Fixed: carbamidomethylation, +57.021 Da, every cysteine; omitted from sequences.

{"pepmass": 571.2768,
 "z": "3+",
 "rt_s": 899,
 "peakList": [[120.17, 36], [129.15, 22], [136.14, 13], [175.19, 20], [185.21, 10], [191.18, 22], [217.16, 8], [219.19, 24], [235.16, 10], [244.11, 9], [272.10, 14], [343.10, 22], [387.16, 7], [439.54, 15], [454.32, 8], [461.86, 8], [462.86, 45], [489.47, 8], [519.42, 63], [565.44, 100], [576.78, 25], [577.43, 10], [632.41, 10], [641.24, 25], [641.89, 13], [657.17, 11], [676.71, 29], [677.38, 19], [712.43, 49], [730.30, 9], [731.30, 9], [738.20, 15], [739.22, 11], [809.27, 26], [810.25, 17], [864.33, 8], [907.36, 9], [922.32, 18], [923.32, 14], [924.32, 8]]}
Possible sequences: {"QCAAEDIPAVNRPDR": "very strong"}
Modified residues: only the fixed ones
Molecular formula: C69H114N24O25S
Theoretical neutral mass: 1710.8108 Da
Matched intensity: 48%
Cleavages seen: 7 of 14
Protein's organism: Drosophila melanogaster
Ion assignments:
565.44	prec-H2O(3+)
519.42	y9(2+)
712.43	y13(2+)
462.86	y8(2+)
676.71	y12(2+)
641.24	y11(2+)
343.10	b3-NH3
175.19	y1
657.17	y5 or b6-H2O
632.41	y11-H2O(2+)
387.16	y3

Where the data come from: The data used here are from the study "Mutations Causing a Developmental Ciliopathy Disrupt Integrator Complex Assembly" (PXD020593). The study's record names Drosophila melanogaster and Homo sapiens. Recorded for this sample: strain: S2. Protein cleavage by trypsin. Data were collected on Orbitrap Fusion. MS2 resolution: low (0.5 m/z tolerance).